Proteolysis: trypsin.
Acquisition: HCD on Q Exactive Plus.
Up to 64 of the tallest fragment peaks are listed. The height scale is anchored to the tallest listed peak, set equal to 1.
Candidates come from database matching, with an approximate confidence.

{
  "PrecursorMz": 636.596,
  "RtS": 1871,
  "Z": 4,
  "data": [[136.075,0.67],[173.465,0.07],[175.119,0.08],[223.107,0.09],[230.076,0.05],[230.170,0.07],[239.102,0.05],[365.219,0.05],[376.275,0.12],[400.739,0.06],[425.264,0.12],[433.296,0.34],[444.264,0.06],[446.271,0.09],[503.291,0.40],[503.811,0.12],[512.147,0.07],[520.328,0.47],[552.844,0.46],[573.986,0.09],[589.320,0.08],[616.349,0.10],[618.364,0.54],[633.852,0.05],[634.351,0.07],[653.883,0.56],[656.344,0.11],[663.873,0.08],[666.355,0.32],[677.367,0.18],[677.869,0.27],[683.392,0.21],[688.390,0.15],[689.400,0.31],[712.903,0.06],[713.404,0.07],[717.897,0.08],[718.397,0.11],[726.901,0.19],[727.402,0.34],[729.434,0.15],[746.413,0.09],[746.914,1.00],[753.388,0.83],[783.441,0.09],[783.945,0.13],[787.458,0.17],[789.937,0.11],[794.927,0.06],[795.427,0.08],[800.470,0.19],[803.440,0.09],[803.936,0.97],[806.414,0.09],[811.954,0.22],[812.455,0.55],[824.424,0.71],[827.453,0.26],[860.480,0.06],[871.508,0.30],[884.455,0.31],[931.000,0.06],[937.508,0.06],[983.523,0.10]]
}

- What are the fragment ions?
  136.08 imm Y, 175.12 y1, 230.08 DN internal, 230.17 whole tag, 425.26 b3++, 446.27 y4, 503.29 y5, 552.84 b6++, 618.36 b7++, 653.88 b8++, 666.36 y6, 689.40 b9++, 746.91 b10++, 753.39 y7, 794.93 b11-H2O++, 795.43 b11-NH3++, 803.94 b11++, 806.41 y8-H2O, 824.42 y8, 860.48 b12++, 931.00 b14-NH3++, 937.51 y9

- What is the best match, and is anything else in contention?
  * [+229.1629]-FK[+229.1629]DGVVMAADNLASYGSLAR | 99%
Another precursor seems to contribute: [+229.1629]-VSEALAAYGY, charge 2, m/z 636.83; its peaks: 239.10 y2, 616.35 b4, 729.43 b5, 800.47 b6, 871.51 b7